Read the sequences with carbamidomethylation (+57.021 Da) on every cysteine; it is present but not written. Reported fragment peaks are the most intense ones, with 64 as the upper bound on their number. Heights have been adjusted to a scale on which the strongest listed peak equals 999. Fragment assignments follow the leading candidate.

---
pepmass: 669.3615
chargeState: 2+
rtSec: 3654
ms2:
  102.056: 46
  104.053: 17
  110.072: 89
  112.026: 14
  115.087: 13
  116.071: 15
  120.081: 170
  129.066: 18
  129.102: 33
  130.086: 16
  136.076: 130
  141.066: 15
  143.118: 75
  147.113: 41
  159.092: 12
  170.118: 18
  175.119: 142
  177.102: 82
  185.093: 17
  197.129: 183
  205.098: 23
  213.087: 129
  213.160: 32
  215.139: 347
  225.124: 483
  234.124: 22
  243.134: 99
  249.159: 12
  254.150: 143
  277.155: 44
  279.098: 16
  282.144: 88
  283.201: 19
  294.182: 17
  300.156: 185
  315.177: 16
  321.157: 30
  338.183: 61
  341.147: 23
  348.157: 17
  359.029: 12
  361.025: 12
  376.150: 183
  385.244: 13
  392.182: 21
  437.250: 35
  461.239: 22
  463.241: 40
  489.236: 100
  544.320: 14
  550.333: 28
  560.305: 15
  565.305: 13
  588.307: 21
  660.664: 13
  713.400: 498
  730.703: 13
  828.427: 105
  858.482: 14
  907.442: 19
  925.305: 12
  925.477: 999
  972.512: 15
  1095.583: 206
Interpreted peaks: y1 +R at 175.119 | y2 +Y at 338.183 | y3 +V at 437.250 | y4 +L at 550.333 | y5 +Y at 713.400 | y6 +D at 828.427 | y7 +P at 925.477 | y7^2 at 463.241 | y9 +GL at 1095.583 | b2 +EL at 243.134 | b3 +G at 300.156 | y2-NH3 at 321.157 | b2-H2O at 225.124 | b3-H2O at 282.144 | a1 at 102.056 | a2 at 215.139 | int. PD-CO at 185.093 | int. PD at 213.087 | int. LV at 213.160 | int. YL-CO at 249.159 | int. YL at 277.155 | int. DY at 279.098 | int. PDY at 376.150 | int. DYL at 392.182 | int. LPDY at 489.236 | int. PDYLV at 588.307 | imm. Y at 136.076
Likeliest peptide: ELGLPDYLVYR
Match probability: 99%
Elemental formula: C63H96N14O18 | Monoisotopic mass: 1336.7027 Da | Observed mass: 1336.708 Da | Order not fixed by the main ion series: E1-L2

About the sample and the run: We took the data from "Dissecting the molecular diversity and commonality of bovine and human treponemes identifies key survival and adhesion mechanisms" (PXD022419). Comparative genomics of bovine digital dermatitis treponemes, human treponemes and a bovine gastrointestinal treponeme, supported by shotgun proteomics of the sequenced strains grown in routine culture. Proteomes were used to confirm expression of genes unique to bovine strains, such as the phosphate utilisation cluster and the mannuronic acid sugar pathway. Sample conditions: organism: Treponema pedis; material: cell pellet. The proteins underwent trypsin digestion. Instrument: Q Exactive.